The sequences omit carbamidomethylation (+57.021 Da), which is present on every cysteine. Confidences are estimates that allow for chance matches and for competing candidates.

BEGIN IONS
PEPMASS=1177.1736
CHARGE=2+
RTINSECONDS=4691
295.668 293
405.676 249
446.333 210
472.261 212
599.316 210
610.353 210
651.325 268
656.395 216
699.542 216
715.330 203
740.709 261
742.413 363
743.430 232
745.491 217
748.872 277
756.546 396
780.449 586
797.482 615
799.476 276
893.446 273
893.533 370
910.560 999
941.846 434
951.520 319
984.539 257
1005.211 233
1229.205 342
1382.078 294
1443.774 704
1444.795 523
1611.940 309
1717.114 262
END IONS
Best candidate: EITNLLILPIYSQLPADLQAK
P(correct): 0.55
Marked peaks:
ion	m/z
y7	742.413
b7-NH3	780.449
b7	797.482
b8-NH3	893.533
b8	910.560
y13	1443.774
b14	1611.940

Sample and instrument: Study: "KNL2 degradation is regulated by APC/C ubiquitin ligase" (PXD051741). The sample was taken from Arabidopsis thaliana. Recorded for this sample: extract: IgG bead affinity purification, in-gel tryptic digest. The proteins had been digested by trypsin. Instrument | maXis.